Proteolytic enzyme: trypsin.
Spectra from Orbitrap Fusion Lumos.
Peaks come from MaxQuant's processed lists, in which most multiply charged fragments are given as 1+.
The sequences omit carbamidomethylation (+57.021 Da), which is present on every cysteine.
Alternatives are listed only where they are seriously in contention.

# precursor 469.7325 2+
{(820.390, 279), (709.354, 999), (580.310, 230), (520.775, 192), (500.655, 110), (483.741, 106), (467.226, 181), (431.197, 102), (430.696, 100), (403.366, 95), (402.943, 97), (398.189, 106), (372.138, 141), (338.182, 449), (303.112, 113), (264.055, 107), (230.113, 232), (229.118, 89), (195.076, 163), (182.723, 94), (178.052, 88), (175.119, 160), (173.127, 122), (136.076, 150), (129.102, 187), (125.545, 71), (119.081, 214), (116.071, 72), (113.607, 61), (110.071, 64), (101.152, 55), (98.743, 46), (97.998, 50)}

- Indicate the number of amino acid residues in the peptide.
  7 residues in total.

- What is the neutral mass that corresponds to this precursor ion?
  Taking the proton mass 1.00728 off the m/z and then multiplying by 2 gives 937.450 Da.

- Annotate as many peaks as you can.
  175.119 → y1 +R
338.182 → y2 +Y
467.226 → y3 +E
580.310 → y4 +L
709.354 → y5 +E
230.113 → b2 +TQ
820.390 → y6-NH3
136.076 → immonium Y

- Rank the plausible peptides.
  TQELEYR [95%]

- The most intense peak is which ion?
  For m/z 709.354, the assignment is y5: the last 5 residues (ELEYR), charge 1+.

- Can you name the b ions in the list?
  b2.

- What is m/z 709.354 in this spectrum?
  The ion at m/z 709.354 is y5, corresponding to the last 5 residues (ELEYR), charge 1+.

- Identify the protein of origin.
  Serine/threonine-protein kinase Tao (Tao, Q0KHQ5), residues 770 to 776.